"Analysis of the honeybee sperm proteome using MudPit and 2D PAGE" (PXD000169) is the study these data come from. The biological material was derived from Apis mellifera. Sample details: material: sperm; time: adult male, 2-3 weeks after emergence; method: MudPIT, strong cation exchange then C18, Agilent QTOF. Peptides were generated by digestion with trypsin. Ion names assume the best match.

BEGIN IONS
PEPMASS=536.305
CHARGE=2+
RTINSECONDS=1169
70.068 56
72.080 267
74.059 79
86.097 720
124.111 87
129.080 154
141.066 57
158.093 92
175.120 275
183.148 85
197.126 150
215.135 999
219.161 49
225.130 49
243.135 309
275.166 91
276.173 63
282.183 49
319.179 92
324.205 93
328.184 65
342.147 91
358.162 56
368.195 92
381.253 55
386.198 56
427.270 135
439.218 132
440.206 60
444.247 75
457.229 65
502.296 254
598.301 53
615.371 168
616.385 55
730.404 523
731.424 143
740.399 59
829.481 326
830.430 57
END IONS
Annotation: 72.080 (imm. V); 86.097 (imm. L/I); 158.093 (y1-17); 175.120 (y1); 215.135 (a2); 225.130 (b2-18); 243.135 (b2); 328.184 (internal IVD); 386.198 (y3-17); 439.218 (b4-18); 457.229 (b4); 502.296 (y4); 615.371 (y5); 730.404 (y6); 829.481 (y7)
Top hit: EIVDLVLDR (65%); else EIVDLVIDR (35%)